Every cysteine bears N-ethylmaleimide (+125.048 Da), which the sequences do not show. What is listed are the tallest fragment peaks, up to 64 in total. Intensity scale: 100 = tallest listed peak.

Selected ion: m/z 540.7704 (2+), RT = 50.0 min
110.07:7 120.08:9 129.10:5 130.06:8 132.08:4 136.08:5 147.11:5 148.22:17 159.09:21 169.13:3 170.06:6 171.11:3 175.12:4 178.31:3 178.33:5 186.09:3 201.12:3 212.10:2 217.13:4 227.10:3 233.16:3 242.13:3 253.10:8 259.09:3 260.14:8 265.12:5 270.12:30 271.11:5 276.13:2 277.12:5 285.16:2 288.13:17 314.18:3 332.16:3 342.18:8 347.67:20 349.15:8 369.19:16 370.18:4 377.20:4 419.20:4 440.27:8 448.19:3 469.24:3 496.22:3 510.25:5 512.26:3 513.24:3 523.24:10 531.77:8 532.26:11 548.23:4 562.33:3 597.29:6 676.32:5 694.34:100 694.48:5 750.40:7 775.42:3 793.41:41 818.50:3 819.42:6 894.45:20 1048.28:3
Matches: {"WTVPGYTEK": "near certain"}
Mods: none | Calculated monoisotopic mass: 1079.5288 Da | Error: -2.3 ppm | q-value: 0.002 | Neutral mass: 1079.526 Da | Order not fixed by the main ion series: G5-Y6, T7-E8
Peak annotations:
129.10	y1-H2O
136.08	immonium Y
147.11	y1
159.09	immonium W
201.12	internal TV
260.14	a2
265.12	internal YT
270.12	b2-H2O
288.13	b2
347.67	y6²⁺
369.19	b3-H2O
377.20	y3
523.24	y4-NH3
532.26	precursor-NH3²⁺
548.23	internal PGYTE
597.29	y5
694.34	y6
793.41	y7
894.45	y8

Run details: Species listed for the study: Yarrowia lipolytica and Rhodotorula toruloides. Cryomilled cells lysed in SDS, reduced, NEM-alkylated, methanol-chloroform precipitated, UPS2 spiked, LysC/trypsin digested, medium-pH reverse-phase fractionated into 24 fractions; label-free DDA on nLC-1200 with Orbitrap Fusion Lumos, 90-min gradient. Conditions of this sample: strain: IFO0880; material: cells; method: label-free data-dependent acquisition, Orbitrap Fusion Lumos. enzyme=trypsin. Fragmentation mode: HCD.